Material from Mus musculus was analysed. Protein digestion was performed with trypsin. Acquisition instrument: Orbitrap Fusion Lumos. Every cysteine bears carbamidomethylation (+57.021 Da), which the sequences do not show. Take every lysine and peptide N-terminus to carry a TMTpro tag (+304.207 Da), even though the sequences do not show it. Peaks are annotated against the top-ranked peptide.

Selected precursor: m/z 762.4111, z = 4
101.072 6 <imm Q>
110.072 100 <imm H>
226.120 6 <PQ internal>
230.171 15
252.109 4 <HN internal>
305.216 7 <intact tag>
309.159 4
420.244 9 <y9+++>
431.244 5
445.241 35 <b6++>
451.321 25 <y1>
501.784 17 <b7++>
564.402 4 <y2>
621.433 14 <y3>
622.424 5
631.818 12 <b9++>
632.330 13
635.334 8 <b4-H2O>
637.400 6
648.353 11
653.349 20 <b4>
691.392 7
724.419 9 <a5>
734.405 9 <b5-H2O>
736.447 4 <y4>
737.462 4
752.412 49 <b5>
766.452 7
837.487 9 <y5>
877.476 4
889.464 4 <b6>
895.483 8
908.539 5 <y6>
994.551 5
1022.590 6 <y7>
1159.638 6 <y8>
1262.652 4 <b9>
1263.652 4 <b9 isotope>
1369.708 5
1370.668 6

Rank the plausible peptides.
SSSSVHLMEPQTTVVHNATDGIK
Estimated confidence: high
Close rivals: none

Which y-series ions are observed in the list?
y1, y2, y3, y4, y5, y6, y7, y8 and y9.

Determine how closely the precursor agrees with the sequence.
Theoretical m/z = 762.4085, thus error = +3.4 ppm.

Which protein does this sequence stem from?
Calcium/calmodulin-dependent protein kinase II gamma (Camk2g, A0A286YCB8), residues 161 to 183.